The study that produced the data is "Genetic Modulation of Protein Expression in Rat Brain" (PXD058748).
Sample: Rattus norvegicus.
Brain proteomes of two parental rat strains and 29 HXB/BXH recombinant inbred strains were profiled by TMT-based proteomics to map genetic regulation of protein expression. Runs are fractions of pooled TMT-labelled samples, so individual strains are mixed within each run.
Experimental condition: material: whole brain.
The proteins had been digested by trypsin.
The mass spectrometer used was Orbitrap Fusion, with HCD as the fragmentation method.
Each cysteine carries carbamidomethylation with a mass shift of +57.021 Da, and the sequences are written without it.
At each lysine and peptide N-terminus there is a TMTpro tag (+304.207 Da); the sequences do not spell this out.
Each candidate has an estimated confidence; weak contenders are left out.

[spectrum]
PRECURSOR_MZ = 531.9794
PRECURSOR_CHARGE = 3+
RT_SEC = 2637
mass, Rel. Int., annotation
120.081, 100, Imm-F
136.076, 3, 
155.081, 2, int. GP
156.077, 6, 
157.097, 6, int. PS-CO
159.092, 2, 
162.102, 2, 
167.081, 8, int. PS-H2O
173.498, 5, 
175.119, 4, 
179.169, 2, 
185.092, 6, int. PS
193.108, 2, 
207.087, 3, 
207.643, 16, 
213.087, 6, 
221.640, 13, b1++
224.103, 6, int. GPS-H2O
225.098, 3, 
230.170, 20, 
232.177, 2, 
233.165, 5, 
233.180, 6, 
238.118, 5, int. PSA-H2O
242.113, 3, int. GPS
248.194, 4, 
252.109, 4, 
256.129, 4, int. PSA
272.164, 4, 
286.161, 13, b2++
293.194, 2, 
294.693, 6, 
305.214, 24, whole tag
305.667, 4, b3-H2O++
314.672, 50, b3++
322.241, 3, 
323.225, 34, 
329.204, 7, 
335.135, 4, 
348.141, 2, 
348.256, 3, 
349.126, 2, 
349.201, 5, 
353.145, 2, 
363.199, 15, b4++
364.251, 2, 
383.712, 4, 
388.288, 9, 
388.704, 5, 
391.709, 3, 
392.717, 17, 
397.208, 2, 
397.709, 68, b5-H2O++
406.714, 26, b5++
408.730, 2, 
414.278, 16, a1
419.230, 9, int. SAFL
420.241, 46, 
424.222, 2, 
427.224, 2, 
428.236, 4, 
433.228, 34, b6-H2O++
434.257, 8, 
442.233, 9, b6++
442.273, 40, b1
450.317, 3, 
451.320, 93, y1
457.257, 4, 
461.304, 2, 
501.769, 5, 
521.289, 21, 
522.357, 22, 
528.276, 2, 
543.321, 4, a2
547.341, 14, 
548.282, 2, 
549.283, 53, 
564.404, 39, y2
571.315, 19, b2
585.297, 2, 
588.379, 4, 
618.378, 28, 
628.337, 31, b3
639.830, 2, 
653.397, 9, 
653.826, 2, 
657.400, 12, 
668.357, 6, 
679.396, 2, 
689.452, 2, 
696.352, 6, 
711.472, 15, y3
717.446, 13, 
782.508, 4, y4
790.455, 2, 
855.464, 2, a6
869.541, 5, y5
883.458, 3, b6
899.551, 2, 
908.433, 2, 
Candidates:
1. HEGPSAFLK: 99%
PTMs: only the fixed ones; Monoisotopic mass: 1592.9172 Da; Precursor error: -0.5 ppm; Intensity explained: 58%; Bonds covered: 8 of 8; Precursor neutral mass: 1592.916 Da; Residues whose order the peaks leave open: none